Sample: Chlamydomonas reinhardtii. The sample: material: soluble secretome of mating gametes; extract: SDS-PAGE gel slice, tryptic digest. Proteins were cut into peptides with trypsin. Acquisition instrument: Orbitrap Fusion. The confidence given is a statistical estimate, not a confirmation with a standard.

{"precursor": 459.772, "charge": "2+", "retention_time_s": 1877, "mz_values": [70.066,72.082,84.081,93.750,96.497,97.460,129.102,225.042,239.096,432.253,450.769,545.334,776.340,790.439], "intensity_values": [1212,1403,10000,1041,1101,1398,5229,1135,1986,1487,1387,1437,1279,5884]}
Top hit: KGTSLASVR
Match probability: 90%
Could also be: none close
Modified residues: none; Molecular formula: C38H71N13O13; Calculated mass: 917.5294 Da; Bonds covered: 3 of 8; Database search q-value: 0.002; Species: Chlamydomonas reinhardtii; Measured neutral mass: 917.529 Da; Residues whose order the peaks leave open: G2-S4, A6-R9
Peak annotations: 72.08 [Imm-V]; 84.08 [Imm-K-NH3]; 432.25 [y(4)]; 450.77 [prec-H2O++]; 545.33 [y(5)]; 790.44 [y(8)]